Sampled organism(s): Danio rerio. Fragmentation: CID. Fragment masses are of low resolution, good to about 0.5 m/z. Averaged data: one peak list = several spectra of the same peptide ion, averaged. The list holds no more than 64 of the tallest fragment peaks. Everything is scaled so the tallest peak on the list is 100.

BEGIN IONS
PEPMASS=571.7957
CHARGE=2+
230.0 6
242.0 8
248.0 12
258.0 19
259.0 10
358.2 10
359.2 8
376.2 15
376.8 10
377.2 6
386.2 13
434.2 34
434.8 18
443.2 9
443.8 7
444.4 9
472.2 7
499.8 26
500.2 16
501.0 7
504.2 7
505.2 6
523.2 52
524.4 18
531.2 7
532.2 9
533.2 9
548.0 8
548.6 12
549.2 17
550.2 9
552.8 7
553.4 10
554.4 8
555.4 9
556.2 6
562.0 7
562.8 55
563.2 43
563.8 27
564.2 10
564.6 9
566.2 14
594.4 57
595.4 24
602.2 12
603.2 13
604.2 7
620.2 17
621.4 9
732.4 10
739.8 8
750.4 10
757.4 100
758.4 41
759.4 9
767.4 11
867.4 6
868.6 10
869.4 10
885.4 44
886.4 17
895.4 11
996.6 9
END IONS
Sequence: SGIQYAFQTK - firm
PTMs: none
Elemental formula: C52H79N13O16
Intensity explained: 58%
Order not fixed by the main ion series: S1-G2
Ions assigned:
m/z 757.4: y6+
m/z 594.4: y5+
m/z 562.8: p-H2O++
m/z 523.2: y4+
m/z 885.4: y7+
m/z 758.4: y6+ iso1
m/z 499.8: y8++
m/z 595.4: y5+ iso1
m/z 258.0: b3+
m/z 620.2: b6+
m/z 549.2: b5+
m/z 886.4: y7+ iso1
m/z 376.2: y3+
m/z 603.2: b6-NH3+
m/z 386.2: b4+
m/z 602.2: b6-H2O+
m/z 248.0: y2+
m/z 767.4: b7+
m/z 895.4: b8+
m/z 358.2: a4+ or y3-H2O+
m/z 532.2: b5-NH3+
m/z 996.6: b9+
m/z 443.2: y7++
m/z 531.2: b5-H2O+
m/z 604.2: b6-NH3+ iso1